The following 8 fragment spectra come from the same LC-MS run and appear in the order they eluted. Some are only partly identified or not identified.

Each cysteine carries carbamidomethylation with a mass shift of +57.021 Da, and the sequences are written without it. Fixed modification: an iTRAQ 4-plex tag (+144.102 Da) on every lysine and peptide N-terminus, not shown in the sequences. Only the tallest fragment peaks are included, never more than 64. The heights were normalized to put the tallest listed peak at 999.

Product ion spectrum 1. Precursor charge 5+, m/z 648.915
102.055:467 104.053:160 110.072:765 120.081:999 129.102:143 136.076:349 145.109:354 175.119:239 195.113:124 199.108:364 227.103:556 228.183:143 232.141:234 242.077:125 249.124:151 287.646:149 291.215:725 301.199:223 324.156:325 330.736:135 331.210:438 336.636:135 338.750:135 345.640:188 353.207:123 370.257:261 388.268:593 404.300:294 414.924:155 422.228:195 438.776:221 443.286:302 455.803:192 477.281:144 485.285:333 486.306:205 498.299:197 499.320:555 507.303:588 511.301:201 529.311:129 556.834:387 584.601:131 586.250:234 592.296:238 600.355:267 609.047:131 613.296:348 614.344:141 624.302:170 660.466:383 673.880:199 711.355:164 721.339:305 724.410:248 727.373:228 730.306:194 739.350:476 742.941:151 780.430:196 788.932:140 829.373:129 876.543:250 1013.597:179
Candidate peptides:
1) AHS[+79.9663]STQPPEFDSGVETFSVHTDKPK | uncertain
2) AHSS[+79.9663]TQPPEFDSGVETFSVHTDKPK | outside chance
3) AHSST[+79.9663]QPPEFDSGVETFSVHTDKPK | outside chance
4) AHSSTQPPEFDS[+79.9663]GVETFSVHTDKPK | outside chance
Localization is not certain.
Fragment ions (top candidate): [(120.081, "immonium F"), (110.072, "immonium H"), (291.215, "y1"), (388.268, "y2"), (507.303, "y6(2+)"), (102.055, "immonium E"), (556.834, "y7(2+)"), (660.466, "y3"), (145.109, "tag ion"), (485.285, "int. DKP"), (324.156, "int. PPE"), (600.355, "y8(2+)"), (370.257, "y2-H2O"), (876.543, "y5"), (724.410, "y10(2+)"), (586.250, "int. PPEFD"), (438.776, "y5(2+)"), (673.880, "y9(2+)"), (498.299, "y6-H2O(2+)"), (780.430, "y11-NH3(2+)"), (422.228, "b3-H3PO4"), (345.640, "b5-H2O(2+)"), (1013.597, "y6"), (788.932, "y11(2+)"), (330.736, "y3(2+)"), (353.207, "b2")]

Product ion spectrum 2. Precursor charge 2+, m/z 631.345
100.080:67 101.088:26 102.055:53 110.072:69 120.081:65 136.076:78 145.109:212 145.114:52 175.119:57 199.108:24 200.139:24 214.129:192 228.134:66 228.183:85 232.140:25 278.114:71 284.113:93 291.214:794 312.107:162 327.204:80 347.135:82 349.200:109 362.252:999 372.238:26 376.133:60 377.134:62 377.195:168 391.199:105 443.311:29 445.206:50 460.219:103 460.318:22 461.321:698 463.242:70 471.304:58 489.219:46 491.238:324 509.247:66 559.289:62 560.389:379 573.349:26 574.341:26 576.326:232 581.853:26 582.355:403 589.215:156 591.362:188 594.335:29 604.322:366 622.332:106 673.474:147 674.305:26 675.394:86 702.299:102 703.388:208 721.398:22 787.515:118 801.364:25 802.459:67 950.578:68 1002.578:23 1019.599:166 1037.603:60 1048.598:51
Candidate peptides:
1) S[+79.9663]YNLVVAK | secure
Chemical formula: C49[13C]6H93N12[15N]2O17P
Monoisotopic mass: 1260.6723 Da
Fragment ions: [(362.252, "y2"), (291.214, "y1"), (461.321, "y3"), (582.355, "prec-H3PO4(2+)"), (560.389, "y4"), (604.322, "b4-H3PO4"), (491.238, "b3-H3PO4"), (145.109, "tag ion"), (703.388, "b5-H3PO4"), (377.195, "b2-H3PO4"), (312.107, "b1"), (589.215, "b3"), (673.474, "y5"), (787.515, "y6"), (622.332, "prec-H2O(2+)"), (391.199, "int. YNL"), (702.299, "b4"), (284.113, "a1"), (327.204, "int. NLV"), (136.076, "immonium Y"), (278.114, "int. YN"), (950.578, "y7"), (802.459, "b6-H3PO4"), (228.134, "int. NL"), (443.311, "y3-H2O"), (674.305, "a4"), (801.364, "b5"), (200.139, "int. NL-CO")]

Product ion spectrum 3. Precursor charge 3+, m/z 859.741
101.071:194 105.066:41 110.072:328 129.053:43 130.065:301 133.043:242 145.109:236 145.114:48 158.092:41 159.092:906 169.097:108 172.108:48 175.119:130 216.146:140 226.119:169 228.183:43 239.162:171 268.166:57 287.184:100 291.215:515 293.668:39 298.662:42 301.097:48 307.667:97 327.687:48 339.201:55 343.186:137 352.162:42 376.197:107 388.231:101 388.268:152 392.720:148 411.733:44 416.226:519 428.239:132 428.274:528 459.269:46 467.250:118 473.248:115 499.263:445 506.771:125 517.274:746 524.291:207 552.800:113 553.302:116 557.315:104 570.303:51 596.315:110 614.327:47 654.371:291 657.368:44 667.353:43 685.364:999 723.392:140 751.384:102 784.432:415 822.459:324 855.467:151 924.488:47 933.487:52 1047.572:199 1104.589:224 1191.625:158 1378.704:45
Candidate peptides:
1) AAETPAVASCWSGPQVS[+79.9663]PEHK | secure
Chemical formula: C103[13C]6H170N29[15N]2O37PS
Monoisotopic mass: 2576.1974 Da
Fragment ions: [(685.364, "b6"), (159.092, "immonium W"), (517.274, "b4"), (428.274, "y2"), (416.226, "b3"), (291.215, "y1"), (499.263, "b4-H2O"), (784.432, "b7"), (110.072, "immonium H"), (822.459, "y6-H3PO4"), (654.371, "y4"), (133.043, "immonium C(cam)"), (145.109, "tag ion"), (1104.589, "y9-H3PO4"), (524.291, "y8-H3PO4(2+)"), (1047.572, "y8-H3PO4"), (101.071, "immonium Q"), (226.119, "int. PQ"), (1191.625, "y10-H3PO4"), (855.467, "b8"), (723.392, "y5-H3PO4"), (216.146, "b1"), (553.302, "y9-H3PO4(2+) 13C"), (552.800, "y9-H3PO4(2+)"), (596.315, "b5-H2O"), (169.097, "int. PA"), (557.315, "y3"), (388.231, "a3"), (287.184, "b2"), (268.166, "int. PAV"), (339.201, "int. PAVA"), (327.687, "y4(2+)"), (924.488, "b9-H2O"), (614.327, "b5"), (657.368, "a6"), (411.733, "y6-H3PO4(2+)"), (667.353, "b6-H2O")]

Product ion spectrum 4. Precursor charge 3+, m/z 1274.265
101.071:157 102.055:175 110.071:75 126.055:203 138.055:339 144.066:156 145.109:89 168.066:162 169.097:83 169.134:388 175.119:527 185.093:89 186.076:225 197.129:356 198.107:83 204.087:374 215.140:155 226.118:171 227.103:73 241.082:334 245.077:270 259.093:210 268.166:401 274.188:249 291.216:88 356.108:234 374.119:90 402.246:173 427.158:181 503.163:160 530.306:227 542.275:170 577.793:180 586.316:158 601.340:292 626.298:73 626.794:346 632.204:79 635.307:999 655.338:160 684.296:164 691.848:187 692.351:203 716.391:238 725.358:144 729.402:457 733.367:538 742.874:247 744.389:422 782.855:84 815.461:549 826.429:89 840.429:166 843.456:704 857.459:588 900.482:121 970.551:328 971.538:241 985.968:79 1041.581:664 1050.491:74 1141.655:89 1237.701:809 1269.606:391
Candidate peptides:
1) RGNNSAVGS[+79.9663]NADLTIEEDEEEEPVALQQAQQVR | secure
Chemical formula: C150[13C]3H251N47[15N]O64P
Monoisotopic mass: 3819.7670 Da
Fragment ions: [(635.307, "b12-H3PO4(2+)"), (1237.701, "y11"), (843.456, "b7"), (1041.581, "y9"), (857.459, "y7"), (815.461, "a7"), (175.119, "y1"), (729.402, "y6"), (744.389, "b6"), (268.166, "int. PVA"), (1269.606, "b12-H3PO4"), (169.134, "int. PV-CO"), (197.129, "int. PV"), (241.082, "int. EE-H2O"), (970.551, "y8"), (601.340, "y5"), (245.077, "int. ED"), (274.188, "y2"), (716.391, "a6"), (356.108, "int. EED-H2O"), (530.306, "y4"), (259.093, "int. EE"), (692.351, "b13-H3PO4(2+) 13C"), (691.848, "b13-H3PO4(2+)"), (577.793, "b11-H3PO4(2+)"), (102.055, "immonium E"), (402.246, "y3"), (542.275, "b10-H3PO4(2+)"), (840.429, "y7-NH3"), (684.296, "b12(2+)"), (655.338, "b5-H2O"), (503.163, "int. EEDE"), (586.316, "b4"), (101.071, "immonium Q"), (215.140, "int. LT"), (900.482, "b8"), (374.119, "int. EED"), (826.429, "b7-NH3"), (145.109, "tag ion"), (782.855, "b14-NH3(2+)"), (227.103, "int. EP")]

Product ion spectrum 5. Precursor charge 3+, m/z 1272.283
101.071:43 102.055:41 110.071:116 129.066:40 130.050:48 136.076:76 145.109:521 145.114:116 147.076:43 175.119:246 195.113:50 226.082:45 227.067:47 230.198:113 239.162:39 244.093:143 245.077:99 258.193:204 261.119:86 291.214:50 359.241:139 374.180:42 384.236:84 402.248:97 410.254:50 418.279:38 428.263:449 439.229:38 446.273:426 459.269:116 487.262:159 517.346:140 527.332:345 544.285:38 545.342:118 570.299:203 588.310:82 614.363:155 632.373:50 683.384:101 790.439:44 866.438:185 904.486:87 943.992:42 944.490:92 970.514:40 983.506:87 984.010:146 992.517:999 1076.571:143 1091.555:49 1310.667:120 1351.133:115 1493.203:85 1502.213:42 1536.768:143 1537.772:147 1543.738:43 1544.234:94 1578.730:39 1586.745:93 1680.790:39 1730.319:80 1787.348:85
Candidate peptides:
1) ITSVSTGNLCTEEQS[+79.9663]PPPRPEAYPIPTQTYTR | probable
2) ITSVSTGNLCT[+79.9663]EEQSPPPRPEAYPIPTQTYTR | outside chance
Localization is not certain.
Chemical formula: C159[13C]3H257N43[15N]O58PS
Monoisotopic mass: 3813.8043 Da
Fragment ions (top candidate): [(992.517, "y17(2+)"), (145.109, "tag ion"), (428.263, "b3-H2O"), (446.273, "b3"), (527.332, "b4-H2O"), (175.119, "y1"), (258.193, "b1"), (866.438, "y7"), (614.363, "b5-H2O"), (1537.772, "y13 13C"), (984.010, "y17-NH3(2+)"), (1076.571, "y9"), (1536.768, "y13"), (517.346, "a4"), (359.241, "b2"), (1310.667, "y11"), (545.342, "b4"), (230.198, "a1"), (1586.745, "y28-H3PO4(2+)"), (944.490, "y16(2+) 13C"), (904.486, "b8"), (983.506, "y17-H2O(2+)"), (1730.319, "y31-H3PO4(2+)"), (136.076, "immonium Y"), (195.113, "int. PP"), (632.373, "b5"), (790.439, "b7"), (101.071, "immonium Q"), (943.992, "y16(2+)"), (102.055, "immonium E"), (418.279, "a3"), (439.229, "y3")]

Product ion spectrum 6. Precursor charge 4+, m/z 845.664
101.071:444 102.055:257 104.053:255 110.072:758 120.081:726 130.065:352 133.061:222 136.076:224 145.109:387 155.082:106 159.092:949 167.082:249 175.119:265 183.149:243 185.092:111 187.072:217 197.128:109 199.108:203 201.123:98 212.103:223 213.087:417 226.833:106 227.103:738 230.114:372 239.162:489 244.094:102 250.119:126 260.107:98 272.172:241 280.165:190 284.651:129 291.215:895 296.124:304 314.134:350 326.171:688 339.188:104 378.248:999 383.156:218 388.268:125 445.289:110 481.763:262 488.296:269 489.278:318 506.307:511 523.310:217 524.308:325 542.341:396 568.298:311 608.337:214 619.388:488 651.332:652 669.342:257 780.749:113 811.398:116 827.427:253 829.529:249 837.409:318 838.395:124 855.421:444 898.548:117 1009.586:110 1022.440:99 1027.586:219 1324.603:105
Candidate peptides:
1) GHTQTWPDTSSPEVMQTQVES[+79.9663]PLLQSK | uncertain
2) GHTQTWPDTSS[+79.9663]PEVMQTQVESPLLQSK | outside chance
3) GHTQTWPDTS[+79.9663]SPEVMQTQVESPLLQSK | outside chance
4) GHTQTWPDT[+79.9663]SSPEVMQTQVESPLLQSK | outside chance
Localization is not certain.
Fragment ions (top candidate): [(378.248, "y2"), (159.092, "immonium W"), (291.215, "y1"), (110.072, "immonium H"), (227.103, "int. PE"), (326.171, "b5-H2O(2+)"), (651.332, "b5-H2O"), (506.307, "y3"), (619.388, "y4"), (101.071, "immonium Q"), (855.421, "b6"), (213.087, "int. PD"), (145.109, "tag ion"), (230.114, "int. TQ"), (314.134, "int. PDT"), (489.278, "y3-NH3"), (837.409, "b6-H2O"), (568.298, "b4"), (296.124, "int. PDT-H2O"), (488.296, "y3-H2O"), (102.055, "immonium E"), (669.342, "b5"), (104.053, "immonium M"), (827.427, "a6"), (829.529, "y6"), (167.082, "int. SP-H2O"), (212.103, "int. TQ-H2O"), (1027.586, "y8-H3PO4"), (199.108, "int. PE-CO"), (284.651, "b4(2+)"), (838.395, "b6-NH3"), (898.548, "y7-H3PO4"), (185.092, "int. SP"), (339.188, "b2"), (260.107, "int. MQ")]

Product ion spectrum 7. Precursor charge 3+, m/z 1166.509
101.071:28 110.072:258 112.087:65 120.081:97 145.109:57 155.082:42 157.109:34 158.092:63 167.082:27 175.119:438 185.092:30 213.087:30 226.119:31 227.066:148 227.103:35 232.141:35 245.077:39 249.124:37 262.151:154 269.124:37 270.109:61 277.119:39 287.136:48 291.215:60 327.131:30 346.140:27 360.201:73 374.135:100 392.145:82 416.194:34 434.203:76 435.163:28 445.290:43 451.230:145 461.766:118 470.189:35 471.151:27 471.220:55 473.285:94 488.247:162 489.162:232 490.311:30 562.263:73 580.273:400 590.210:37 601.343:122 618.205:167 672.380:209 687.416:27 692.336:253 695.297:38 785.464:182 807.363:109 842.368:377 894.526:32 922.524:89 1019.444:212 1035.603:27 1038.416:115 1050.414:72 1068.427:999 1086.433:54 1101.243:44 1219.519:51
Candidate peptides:
1) SQLQALHIGM[+15.9949]DSSSIGS[+79.9663]GPGDAEPDDGFPESR | outside chance
2) SQLQALHIGM[+15.9949]DS[+79.9663]SSIGSGPGDAEPDDGFPESR | outside chance
3) SQLQALHIGM[+15.9949]DSS[+79.9663]SIGSGPGDAEPDDGFPESR | outside chance
4) SQLQALHIGM[+15.9949]DSSS[+79.9663]IGSGPGDAEPDDGFPESR | outside chance
Localization is not certain.
Fragment ions (top candidate): [(175.119, "y1"), (110.072, "immonium H"), (692.336, "y6"), (1019.444, "y9"), (672.380, "b5"), (785.464, "b6"), (488.247, "y4"), (262.151, "y2"), (601.343, "b4"), (461.766, "b7(2+)"), (807.363, "y7"), (120.081, "immonium F"), (473.285, "b3"), (922.524, "b7"), (360.201, "b2"), (112.087, "immonium R-NH3"), (158.092, "y1-NH3"), (270.109, "int. PGD"), (145.109, "tag ion"), (471.220, "y4-NH3"), (1219.519, "y11"), (445.290, "a3"), (155.082, "int. GP"), (232.141, "b1"), (470.189, "int. PGDAE"), (227.103, "int. EP"), (157.109, "y1-H2O"), (894.526, "a7"), (185.092, "int. PD-CO"), (327.131, "int. GPGD"), (213.087, "int. PD"), (101.071, "immonium Q"), (1035.603, "b8")]

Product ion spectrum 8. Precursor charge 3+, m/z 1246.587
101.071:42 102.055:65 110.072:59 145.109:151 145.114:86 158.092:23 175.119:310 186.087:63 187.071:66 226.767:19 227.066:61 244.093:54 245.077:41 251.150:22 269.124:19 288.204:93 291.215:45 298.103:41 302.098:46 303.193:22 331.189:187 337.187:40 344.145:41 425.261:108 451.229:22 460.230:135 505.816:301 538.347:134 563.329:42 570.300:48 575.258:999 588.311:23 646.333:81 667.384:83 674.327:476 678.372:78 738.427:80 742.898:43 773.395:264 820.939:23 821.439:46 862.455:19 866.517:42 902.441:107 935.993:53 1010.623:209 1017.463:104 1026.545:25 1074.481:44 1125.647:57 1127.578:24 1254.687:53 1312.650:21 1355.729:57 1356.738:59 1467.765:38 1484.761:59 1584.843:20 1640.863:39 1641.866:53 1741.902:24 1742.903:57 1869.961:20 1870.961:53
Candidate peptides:
1) WEDVVEDGEGQEAS[+79.9663]LGATGVETEDKAELHLR | favoured
2) WEDVVEDGEGQEASLGAT[+79.9663]GVETEDKAELHLR | outside chance
Localization is not certain.
Fragment ions (top candidate): [(575.258, "b3"), (674.327, "b4"), (175.119, "y1"), (505.816, "y7(2+)"), (773.395, "b5"), (1010.623, "y7"), (331.189, "b1"), (145.109, "tag ion"), (460.230, "b2"), (538.347, "y4"), (425.261, "y3"), (902.441, "b6"), (1017.463, "b7"), (288.204, "y2"), (667.384, "y5"), (646.333, "a4"), (738.427, "y6"), (678.372, "y10(2+)"), (187.071, "int. GE"), (102.055, "immonium E"), (186.087, "int. GQ"), (227.066, "int. ED-H2O"), (110.072, "immonium H"), (1356.738, "y10 13C"), (1484.761, "y11"), (1125.647, "y8"), (1355.729, "y10"), (244.093, "int. GEG"), (1254.687, "y9"), (1641.866, "y13 13C"), (302.098, "int. EDG"), (1074.481, "b8"), (742.898, "y11(2+)"), (101.071, "immonium Q"), (563.329, "y8(2+)"), (245.077, "int. ED"), (344.145, "int. EDV"), (1640.863, "y13"), (1467.765, "y11-NH3"), (1026.545, "y18-H3PO4(2+)"), (1741.902, "y14"), (158.092, "y1-NH3"), (820.939, "y13(2+)"), (588.311, "int. EDKA"), (303.193, "a1"), (251.150, "int. LH"), (451.229, "int. AELH"), (1869.961, "y16"), (862.455, "y14-H2O(2+)")]

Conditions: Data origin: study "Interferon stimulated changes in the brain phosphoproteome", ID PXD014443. Sample organism: Mus musculus. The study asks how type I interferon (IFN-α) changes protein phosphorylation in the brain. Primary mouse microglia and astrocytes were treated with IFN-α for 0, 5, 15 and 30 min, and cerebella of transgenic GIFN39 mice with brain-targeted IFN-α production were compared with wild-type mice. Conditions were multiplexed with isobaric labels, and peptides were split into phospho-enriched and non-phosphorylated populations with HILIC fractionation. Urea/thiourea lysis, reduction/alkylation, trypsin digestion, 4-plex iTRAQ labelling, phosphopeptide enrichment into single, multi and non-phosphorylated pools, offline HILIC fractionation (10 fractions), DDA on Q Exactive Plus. Conditions of this sample: material: primary astrocytes; extract: singly phosphorylated peptides; fraction: 2. enzyme=trypsin.